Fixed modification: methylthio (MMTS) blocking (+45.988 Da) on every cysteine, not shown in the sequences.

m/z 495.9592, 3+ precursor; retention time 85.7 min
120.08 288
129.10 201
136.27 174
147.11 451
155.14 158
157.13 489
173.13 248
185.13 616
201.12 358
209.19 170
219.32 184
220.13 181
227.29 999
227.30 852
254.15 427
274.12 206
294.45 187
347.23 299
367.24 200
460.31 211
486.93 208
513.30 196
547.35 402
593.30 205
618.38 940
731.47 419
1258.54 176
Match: IASIQNQLASLSIK
Confidence in the match: confident
Modified residues: none; Error: -0.3 ppm; Measured neutral mass: 1484.856 Da; Order not fixed by the main ion series: I1-A2, S3-Q5, N6-Q7, S12-I13
Peak assignments: [(147.11, "y1"), (347.23, "y3"), (460.31, "y4"), (547.35, "y5"), (618.38, "y6"), (731.47, "y7"), (185.13, "b2"), (513.30, "b5"), (129.10, "y1-H2O"), (254.15, "b3-H2O"), (367.24, "b4-H2O"), (157.13, "a2"), (173.13, "int SI-CO"), (201.12, "int SI")]

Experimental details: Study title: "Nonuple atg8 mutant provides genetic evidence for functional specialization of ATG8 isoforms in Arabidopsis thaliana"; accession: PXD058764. Species: Arabidopsis thaliana. The digestion used trypsin. Peptides were fragmented with HCD and the spectra were recorded on Orbitrap Exploris 480.